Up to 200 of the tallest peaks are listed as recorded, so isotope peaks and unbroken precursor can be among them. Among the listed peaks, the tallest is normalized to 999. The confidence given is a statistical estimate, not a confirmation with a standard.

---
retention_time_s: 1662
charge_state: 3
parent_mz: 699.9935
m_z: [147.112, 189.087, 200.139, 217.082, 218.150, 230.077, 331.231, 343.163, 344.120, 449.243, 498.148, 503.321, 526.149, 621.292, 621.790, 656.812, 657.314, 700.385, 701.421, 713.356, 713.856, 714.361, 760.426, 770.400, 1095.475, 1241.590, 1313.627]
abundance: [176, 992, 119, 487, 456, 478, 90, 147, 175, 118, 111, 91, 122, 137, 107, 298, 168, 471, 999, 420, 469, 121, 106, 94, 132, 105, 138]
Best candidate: SENDNILADDNHQETAIAK (confidence 99%)
Modifications: none; Calculated mass: 2096.9611 Da; Precursor error: -1.1 ppm; Share of listed intensity explained: 72%; Residues whose order the peaks leave open: S1-E2, N3-I6, D9-N11, Q13-E14, T15-A16
Assignments: [(147.11, "y1"), (189.09, "a2"), (200.14, "y2-H2O"), (217.08, "b2"), (218.15, "y2"), (230.08, "internal-ND"), (331.23, "y3"), (343.16, "internal-DNI"), (344.12, "internal-NDN"), (449.24, "y8^2"), (503.32, "y5"), (621.29, "y11^2"), (621.79, "y11^2 M+1"), (656.81, "y12^2"), (657.31, "y12^2 M+1"), (713.36, "y13^2"), (713.86, "y13^2 M+1"), (714.36, "y13^2 M+2"), (760.43, "y7"), (1241.59, "y11")]

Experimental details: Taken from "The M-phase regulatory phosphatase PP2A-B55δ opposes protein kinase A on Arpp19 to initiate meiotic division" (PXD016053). Material from Xenopus laevis was analysed. Digestion was done with trypsin. Data were collected on Q Exactive Plus.